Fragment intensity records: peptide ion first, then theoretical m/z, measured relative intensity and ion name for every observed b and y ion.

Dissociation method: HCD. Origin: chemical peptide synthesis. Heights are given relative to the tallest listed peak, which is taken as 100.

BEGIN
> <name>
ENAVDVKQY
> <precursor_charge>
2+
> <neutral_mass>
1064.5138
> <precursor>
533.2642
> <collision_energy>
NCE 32
idx | ProductMz | Abund | Ion
1 | 182.081 | 100 | y1
2 | 244.093 | 40 | b2
3 | 310.140 | 29 | y2
4 | 315.130 | 33 | b3
5 | 438.235 | 56 | y3
6 | 537.303 | 28 | y4
7 | 652.330 | 49 | y5
8 | 751.398 | 25 | y6
9 | 756.389 | 6 | b7
10 | 822.436 | 17 | y7
END

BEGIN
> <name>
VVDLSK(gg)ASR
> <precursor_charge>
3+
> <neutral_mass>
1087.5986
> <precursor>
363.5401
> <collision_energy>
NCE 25
idx | ProductMz | Abund | Ion
1 | 175.119 | 8 | y1
2 | 199.144 | 26 | b2
3 | 262.151 | 20 | y2
4 | 288.167 | 6 | y4++
5 | 314.171 | 14 | b3
6 | 331.683 | 27 | y5++
7 | 333.188 | 50 | y3
8 | 388.225 | 23 | y6++
9 | 427.255 | 2 | b4
10 | 445.738 | 22 | y7++
11 | 457.751 | 3 | b8++
12 | 495.272 | 16 | y8++
13 | 514.287 | 1 | b5
14 | 575.326 | 25 | y4
15 | 662.358 | 100 | y5
16 | 775.442 | 15 | y6
17 | 890.469 | 11 | y7
END

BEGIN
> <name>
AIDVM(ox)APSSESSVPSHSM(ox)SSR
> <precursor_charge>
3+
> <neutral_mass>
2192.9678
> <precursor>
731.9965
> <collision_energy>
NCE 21
idx | ProductMz | Abund | Ion
1 | 185.128 | 11 | b2
2 | 300.155 | 22 | b3
3 | 399.224 | 15 | b4
4 | 452.701 | 9 | y8++
5 | 546.259 | 11 | b5
6 | 617.296 | 18 | b6
7 | 653.788 | 2 | y12++
8 | 697.304 | 2 | y13++
9 | 740.820 | 2 | y14++
10 | 789.347 | 100 | y15++
11 | 824.865 | 65 | y16++
12 | 898.383 | 90 | y17++
13 | 904.394 | 15 | y8
14 | 947.917 | 16 | y18++
15 | 1005.431 | 52 | y19++
END

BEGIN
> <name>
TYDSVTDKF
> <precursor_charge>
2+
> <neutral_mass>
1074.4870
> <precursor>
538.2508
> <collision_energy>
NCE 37
idx | ProductMz | Abund | Ion
1 | 166.086 | 17 | y1
2 | 265.118 | 49 | b2
3 | 294.181 | 100 | y2
4 | 380.145 | 25 | b3
5 | 409.208 | 45 | y3
6 | 467.177 | 5 | b4
7 | 510.256 | 70 | y4
8 | 566.246 | 2 | b5
9 | 609.324 | 14 | y5
10 | 696.356 | 32 | y6
11 | 811.383 | 63 | y7
12 | 974.447 | 8 | y8
END

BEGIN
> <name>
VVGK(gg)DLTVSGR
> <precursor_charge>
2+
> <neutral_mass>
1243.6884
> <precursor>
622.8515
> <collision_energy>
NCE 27
idx | ProductMz | Abund | Ion
1 | 175.119 | 2 | y1
2 | 199.144 | 24 | b2
3 | 232.140 | 6 | y2
4 | 256.166 | 4 | b3
5 | 319.172 | 27 | y3
6 | 418.241 | 15 | y4
7 | 495.272 | 19 | y8++
8 | 498.303 | 12 | b4
9 | 519.289 | 31 | y5
10 | 523.783 | 100 | y9++
11 | 573.317 | 36 | y10++
12 | 613.330 | 10 | b5
13 | 632.373 | 22 | y6
14 | 726.414 | 7 | b6
15 | 747.400 | 65 | y7
16 | 827.462 | 5 | b7
17 | 926.531 | 6 | b8
18 | 989.537 | 9 | y8
19 | 1013.563 | 1 | b9
20 | 1046.559 | 93 | y9
21 | 1145.627 | 3 | y10
END

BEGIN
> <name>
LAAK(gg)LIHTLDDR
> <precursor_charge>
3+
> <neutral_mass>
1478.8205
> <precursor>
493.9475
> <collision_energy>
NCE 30
idx | ProductMz | Abund | Ion
1 | 175.119 | 13 | y1
2 | 185.128 | 32 | b2
3 | 256.166 | 2 | b3
4 | 290.146 | 44 | y2
5 | 378.685 | 10 | y6++
6 | 405.173 | 5 | y3
7 | 431.269 | 1 | b7++
8 | 435.227 | 4 | y7++
9 | 491.769 | 7 | y8++
10 | 498.303 | 7 | b4
11 | 518.257 | 9 | y4
12 | 595.848 | 1 | b10++
13 | 611.388 | 6 | b5
14 | 612.838 | 29 | y9++
15 | 619.305 | 27 | y5
16 | 648.357 | 100 | y10++
17 | 683.875 | 83 | y11++
18 | 724.472 | 2 | b6
19 | 756.363 | 26 | y6
20 | 869.448 | 15 | y7
21 | 982.532 | 13 | y8
END

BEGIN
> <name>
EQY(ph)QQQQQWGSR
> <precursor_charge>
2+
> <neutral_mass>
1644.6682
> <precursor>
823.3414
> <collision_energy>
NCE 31
idx | ProductMz | Abund | Ion
1 | 175.119 | 15 | y1
2 | 258.108 | 14 | b2
3 | 262.151 | 17 | y2
4 | 319.172 | 100 | y3
5 | 501.138 | 11 | b3
6 | 505.252 | 93 | y4
7 | 629.197 | 6 | b4
8 | 633.310 | 63 | y5
9 | 757.255 | 5 | b5
10 | 761.369 | 79 | y6
11 | 885.314 | 3 | b6
12 | 889.427 | 71 | y7
13 | 1013.372 | 1 | b7
14 | 1017.486 | 64 | y8
15 | 1145.545 | 37 | y9
16 | 1388.574 | 26 | y10
END

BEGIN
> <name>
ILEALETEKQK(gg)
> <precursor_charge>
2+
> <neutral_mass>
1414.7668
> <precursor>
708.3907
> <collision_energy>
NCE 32
idx | ProductMz | Abund | Ion
1 | 227.175 | 100 | b2
2 | 261.156 | 47 | y1
3 | 356.218 | 45 | b3
4 | 389.214 | 32 | y2
5 | 427.255 | 56 | b4
6 | 517.309 | 39 | y3
7 | 646.352 | 18 | y4
8 | 747.400 | 69 | y5
9 | 876.442 | 94 | y6
10 | 989.526 | 64 | y7
11 | 1060.563 | 51 | y8
12 | 1189.606 | 64 | y9
END

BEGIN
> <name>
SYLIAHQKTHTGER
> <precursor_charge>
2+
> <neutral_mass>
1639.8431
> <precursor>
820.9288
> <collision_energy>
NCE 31
idx | ProductMz | Abund | Ion
1 | 175.119 | 36 | y1
2 | 251.103 | 46 | b2
3 | 361.183 | 16 | y3
4 | 364.187 | 81 | b3
5 | 462.231 | 16 | y4
6 | 477.271 | 18 | b4
7 | 547.279 | 55 | y9++
8 | 582.797 | 55 | y10++
9 | 599.290 | 26 | y5
10 | 639.339 | 39 | y11++
11 | 685.367 | 23 | b6
12 | 695.881 | 39 | y12++
13 | 700.337 | 40 | y6
14 | 813.425 | 18 | b7
15 | 828.432 | 73 | y7
16 | 941.520 | 17 | b8
17 | 956.491 | 50 | y8
18 | 1093.550 | 88 | y9
19 | 1164.587 | 100 | y10
END

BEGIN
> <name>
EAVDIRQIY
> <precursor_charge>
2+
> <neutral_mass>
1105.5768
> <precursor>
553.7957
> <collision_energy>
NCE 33
idx | ProductMz | Abund | Ion
1 | 182.081 | 51 | y1
2 | 201.087 | 44 | b2
3 | 295.165 | 5 | y2
4 | 300.155 | 5 | b3
5 | 415.182 | 3 | b4
6 | 579.325 | 51 | y4
7 | 684.367 | 7 | b6
8 | 692.409 | 71 | y5
9 | 807.436 | 100 | y6
10 | 812.426 | 17 | b7
11 | 906.504 | 36 | y7
12 | 925.510 | 7 | b8
13 | 977.541 | 6 | y8
END

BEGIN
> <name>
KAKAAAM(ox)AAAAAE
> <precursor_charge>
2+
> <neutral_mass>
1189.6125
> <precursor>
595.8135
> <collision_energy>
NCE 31
idx | ProductMz | Abund | Ion
1 | 148.060 | 38 | y1
2 | 200.139 | 4 | b2
3 | 219.098 | 54 | y2
4 | 328.234 | 4 | b3
5 | 361.172 | 9 | y4
6 | 380.213 | 21 | b8++
7 | 415.731 | 69 | b9++
8 | 451.250 | 100 | b10++
9 | 470.309 | 8 | b5
10 | 486.768 | 79 | b11++
11 | 522.287 | 29 | b12++
12 | 541.346 | 12 | b6
13 | 688.381 | 9 | b7
14 | 759.418 | 13 | b8
15 | 830.455 | 20 | b9
16 | 901.492 | 33 | b10
17 | 972.530 | 34 | b11
18 | 1043.567 | 6 | b12
END

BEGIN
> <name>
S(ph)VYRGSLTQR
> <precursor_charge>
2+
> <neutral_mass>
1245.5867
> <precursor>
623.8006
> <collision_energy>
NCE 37
idx | ProductMz | Abund | Ion
1 | 175.119 | 54 | y1
2 | 303.178 | 4 | y2
3 | 404.225 | 8 | y3
4 | 409.236 | 7 | y7++
5 | 490.767 | 14 | y8++
6 | 517.309 | 6 | y4
7 | 540.301 | 100 | y9++
8 | 604.341 | 11 | y5
9 | 661.363 | 57 | y6
10 | 1072.482 | 2 | b9
END

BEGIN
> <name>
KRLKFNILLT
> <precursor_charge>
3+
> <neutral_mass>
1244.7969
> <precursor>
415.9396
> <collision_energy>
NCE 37
idx | ProductMz | Abund | Ion
1 | 120.066 | 100 | y1
2 | 233.150 | 8 | y2
3 | 285.203 | 9 | b2
4 | 337.229 | 4 | b5++
5 | 394.250 | 25 | b6++
6 | 398.287 | 8 | b3
7 | 450.793 | 50 | b7++
8 | 507.335 | 9 | b8++
9 | 526.382 | 9 | b4
10 | 673.451 | 7 | b5
11 | 787.494 | 31 | b6
12 | 900.578 | 31 | b7
13 | 1013.662 | 7 | b8
END